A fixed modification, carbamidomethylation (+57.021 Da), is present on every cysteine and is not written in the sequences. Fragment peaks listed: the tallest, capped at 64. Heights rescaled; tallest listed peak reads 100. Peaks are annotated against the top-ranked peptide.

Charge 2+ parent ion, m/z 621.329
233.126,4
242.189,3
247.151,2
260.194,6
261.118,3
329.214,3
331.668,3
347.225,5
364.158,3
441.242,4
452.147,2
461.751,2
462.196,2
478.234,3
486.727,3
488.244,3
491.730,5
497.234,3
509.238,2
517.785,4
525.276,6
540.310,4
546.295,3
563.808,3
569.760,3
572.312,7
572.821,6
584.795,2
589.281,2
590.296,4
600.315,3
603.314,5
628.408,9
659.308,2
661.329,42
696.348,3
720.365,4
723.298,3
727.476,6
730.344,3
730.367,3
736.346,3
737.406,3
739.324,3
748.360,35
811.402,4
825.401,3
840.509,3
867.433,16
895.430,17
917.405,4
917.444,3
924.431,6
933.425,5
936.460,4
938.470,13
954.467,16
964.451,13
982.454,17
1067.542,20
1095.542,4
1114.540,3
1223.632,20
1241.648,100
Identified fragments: y2 260.19, y3 347.23, y6 696.35, y7 825.40, y8 938.47, b4 546.30, b5 661.33, b6 748.36, b7 895.43, b8 982.45, b8++ 491.73, b9 1095.54, y3-H2O 329.21, b6-H2O 730.34, b8-H2O 964.45, a6 720.37, a7 867.43, a9 1067.54, p 1241.65
Proposed peptide: FRIEDSFSLK (very high)
Modifications: none; Molecular formula: C57H88N14O17; Intensity explained: 62%; Bonds covered: 8 of 9; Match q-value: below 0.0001; Measured neutral mass: 1240.643 Da; Order not fixed by the main ion series: F1-R2

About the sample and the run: Peptides were generated by digestion with trypsin. Tandem mass spectra were obtained on timsTOF Pro.